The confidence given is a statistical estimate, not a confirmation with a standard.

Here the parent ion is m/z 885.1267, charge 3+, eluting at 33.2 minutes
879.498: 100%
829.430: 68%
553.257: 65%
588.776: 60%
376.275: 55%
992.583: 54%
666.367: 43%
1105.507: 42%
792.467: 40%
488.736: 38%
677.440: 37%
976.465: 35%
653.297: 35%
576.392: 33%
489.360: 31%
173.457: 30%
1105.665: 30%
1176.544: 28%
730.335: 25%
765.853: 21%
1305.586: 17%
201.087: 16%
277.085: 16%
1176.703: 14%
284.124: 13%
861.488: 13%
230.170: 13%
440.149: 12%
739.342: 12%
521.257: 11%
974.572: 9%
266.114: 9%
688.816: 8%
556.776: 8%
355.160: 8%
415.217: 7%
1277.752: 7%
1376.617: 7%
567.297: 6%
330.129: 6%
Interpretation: (tmt)-YSSVYM(ox)EAEATALLSDTSLK(tmt)
Confidence in the match: 0.99
Mods: a TMT 6/10/11-plex tag on the N-terminus, oxidation on M6 and a TMT 6/10/11-plex tag on K20 | Chemical formula: C111[13C]8H191N23[15N]2O40S | Theoretical neutral mass: 2652.3610 Da | Intensity explained: 68% | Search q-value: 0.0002 | Protein match: Calcium-binding tyrosine phosphorylation-regulated protein (CABYR, O75952) | Protein positions: 374-393 | Taxon: Homo sapiens | Measured neutral mass: 2652.358 Da | Order taken from the database: Y1-S3
Peak identities:
- int EA, 201.087
- whole tag, 230.170
- int M(ox)E, 277.085
- int EAE, 330.129
- y1, 376.275
- int YM(ox)E, 440.149
- y2, 489.360
- b3, 567.297
- y3, 576.392
- b4, 666.367
- y4, 677.440
- y5, 792.467
- b5, 829.430
- y6-H2O, 861.488
- y6, 879.498
- y7-H2O, 974.572
- b6, 976.465
- y7, 992.583
- b7, 1105.507
- y8, 1105.665
- b8, 1176.544
- y9, 1176.703
- y10, 1277.752
- b9, 1305.586
- b10, 1376.617

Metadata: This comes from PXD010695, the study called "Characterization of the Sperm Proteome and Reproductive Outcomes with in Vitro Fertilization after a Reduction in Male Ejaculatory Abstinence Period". The material is from Homo sapiens. Sample conditions: material: sperm from semen; clinical group: normal. The protein sample was treated with trypsin for digestion. Recorded with HCD fragmentation (instrument: Orbitrap Fusion).